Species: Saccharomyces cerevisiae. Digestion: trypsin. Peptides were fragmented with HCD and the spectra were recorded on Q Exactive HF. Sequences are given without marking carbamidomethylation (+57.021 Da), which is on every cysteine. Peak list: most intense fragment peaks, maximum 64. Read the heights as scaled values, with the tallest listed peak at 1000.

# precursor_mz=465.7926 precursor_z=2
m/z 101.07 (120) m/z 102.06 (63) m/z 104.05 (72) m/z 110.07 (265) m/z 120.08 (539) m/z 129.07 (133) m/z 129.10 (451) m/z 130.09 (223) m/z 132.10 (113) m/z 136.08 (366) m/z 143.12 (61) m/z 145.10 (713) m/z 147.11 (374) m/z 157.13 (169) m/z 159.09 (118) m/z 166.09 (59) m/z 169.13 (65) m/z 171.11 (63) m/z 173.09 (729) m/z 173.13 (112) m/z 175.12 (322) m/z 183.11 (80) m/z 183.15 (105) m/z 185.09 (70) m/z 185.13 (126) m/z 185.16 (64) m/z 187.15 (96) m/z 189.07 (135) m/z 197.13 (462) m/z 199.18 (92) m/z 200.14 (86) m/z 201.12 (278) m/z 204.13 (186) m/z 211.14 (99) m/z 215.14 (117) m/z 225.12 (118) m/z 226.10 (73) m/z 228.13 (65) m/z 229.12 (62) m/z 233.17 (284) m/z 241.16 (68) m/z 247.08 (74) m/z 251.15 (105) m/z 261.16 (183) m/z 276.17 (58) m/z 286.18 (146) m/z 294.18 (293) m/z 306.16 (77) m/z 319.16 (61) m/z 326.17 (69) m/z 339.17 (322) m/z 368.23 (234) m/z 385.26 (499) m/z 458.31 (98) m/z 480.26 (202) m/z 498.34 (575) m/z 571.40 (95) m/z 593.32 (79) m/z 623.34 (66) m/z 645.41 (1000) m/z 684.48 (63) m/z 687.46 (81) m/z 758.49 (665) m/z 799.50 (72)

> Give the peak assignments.
y1 +R = 175.12, y3 +PL = 385.26, y4 +L = 498.34, y5 +F = 645.41, y6 +L = 758.49, b2 +TA = 173.09, b3 +L = 286.18, y3-NH3 = 368.23, a2 = 145.10, internal-AL-CO = 157.13, internal-LP-CO = 183.15, internal-AL = 185.13, internal-LP = 211.14, internal-LF-CO = 233.17, internal-LF = 261.16, F immonium = 120.08

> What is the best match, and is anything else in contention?
- TALFLPLR 0.99

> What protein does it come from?
Multifunctional protein URA2 (URA2, P07259), residues 1600 to 1607.

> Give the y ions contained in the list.
y1, y3, y4, y5 and y6.

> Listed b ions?
b2 and b3.

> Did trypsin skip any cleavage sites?
Zero.